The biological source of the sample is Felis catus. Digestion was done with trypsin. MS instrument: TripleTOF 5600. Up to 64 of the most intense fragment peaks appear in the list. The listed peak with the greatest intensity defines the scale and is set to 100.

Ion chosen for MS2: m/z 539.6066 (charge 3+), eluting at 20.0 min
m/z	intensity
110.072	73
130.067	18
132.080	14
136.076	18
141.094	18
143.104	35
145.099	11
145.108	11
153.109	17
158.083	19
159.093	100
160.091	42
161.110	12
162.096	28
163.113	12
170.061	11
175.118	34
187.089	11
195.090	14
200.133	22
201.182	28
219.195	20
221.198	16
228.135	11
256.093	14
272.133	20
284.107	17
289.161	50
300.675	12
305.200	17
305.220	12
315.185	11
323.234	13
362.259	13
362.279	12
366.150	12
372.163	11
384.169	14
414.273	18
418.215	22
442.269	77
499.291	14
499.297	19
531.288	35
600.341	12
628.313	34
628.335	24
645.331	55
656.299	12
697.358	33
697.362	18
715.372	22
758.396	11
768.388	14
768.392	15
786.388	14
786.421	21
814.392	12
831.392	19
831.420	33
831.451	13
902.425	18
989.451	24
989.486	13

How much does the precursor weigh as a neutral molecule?
Evaluating 3 × (m/z − 1.00728) gives 1615.798 Da.

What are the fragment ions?
175.118 y1 | 289.161 y2 | 531.288 y4 | 645.331 y5 | 831.420 y6 | 989.486 y8 | 442.269 b1 | 499.291 b2 | 628.335 b3 | 715.372 b4 | 272.133 y2-NH3 | 628.313 y5-NH3 | 814.392 y6-NH3 | 697.358 b4-H2O | 768.392 b5-H2O | 414.273 a1 | 600.341 a3 | 228.135 int NL | 110.072 imm H | 159.093 imm W

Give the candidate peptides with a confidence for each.
1) (+304.21)-HGESAWNLENR (prob. 99%)

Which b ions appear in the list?
b1, b2, b3 and b4.

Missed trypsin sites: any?
The peptide contains none.